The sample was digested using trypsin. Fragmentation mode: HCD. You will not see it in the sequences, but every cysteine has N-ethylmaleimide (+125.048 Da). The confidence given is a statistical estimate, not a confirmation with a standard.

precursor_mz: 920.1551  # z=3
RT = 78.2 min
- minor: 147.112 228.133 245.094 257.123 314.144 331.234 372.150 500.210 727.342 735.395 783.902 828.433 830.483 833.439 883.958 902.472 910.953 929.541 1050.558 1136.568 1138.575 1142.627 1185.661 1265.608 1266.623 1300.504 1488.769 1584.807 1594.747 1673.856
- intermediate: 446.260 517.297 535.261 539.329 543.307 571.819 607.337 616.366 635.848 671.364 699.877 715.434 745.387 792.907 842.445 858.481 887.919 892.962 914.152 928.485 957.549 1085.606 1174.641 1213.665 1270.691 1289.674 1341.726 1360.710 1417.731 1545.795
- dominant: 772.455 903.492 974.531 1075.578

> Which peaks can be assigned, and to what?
{"y1 +K": 147.112, "y3 +AI": 331.234, "y4 +D": 446.260, "y5 +A": 517.297, "y6 +V": 616.366, "y7 +V": 715.434, "y8 +G": 772.455, "y9 +M": 903.492, "y10 +A": 974.531, "y11 +T": 1075.578, "y12 +V": 1174.641, "y13 +D": 1289.674, "y14 +A": 1360.710, "y15 +G": 1417.731, "y16 +A": 1488.769, "y17 +G": 1545.795, "y19 +GA": 1673.856, "b4": 535.261, "b7 +PLI": 858.481, "b8 +V": 957.549, "b9 +Q": 1085.606, "b9²⁺": 543.307, "b10 +G": 1142.627, "b10²⁺": 571.819, "b11 +A": 1213.665, "b11²⁺": 607.337, "b12 +G": 1270.691, "b12²⁺": 635.848, "b13 +A": 1341.726, "b13²⁺": 671.364, "b14²⁺ +G": 699.877, "b15²⁺ +A": 735.395, "b16 +D": 1584.807, "b16²⁺": 792.907, "b17²⁺ +V": 842.445, "b18²⁺ +T": 892.962, "b19²⁺ +A": 928.485, "b16-H2O²⁺": 783.902, "b17-H2O²⁺": 833.439, "b18-H2O²⁺": 883.958, "a7": 830.483, "parent-H2O³⁺": 914.152, "int. VQ": 228.133, "int. QGA": 257.123, "int. QGAG": 314.144}

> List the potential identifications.
YSQRPLIVQGAGAGADVTAMGVVADAIK (firm, 99%)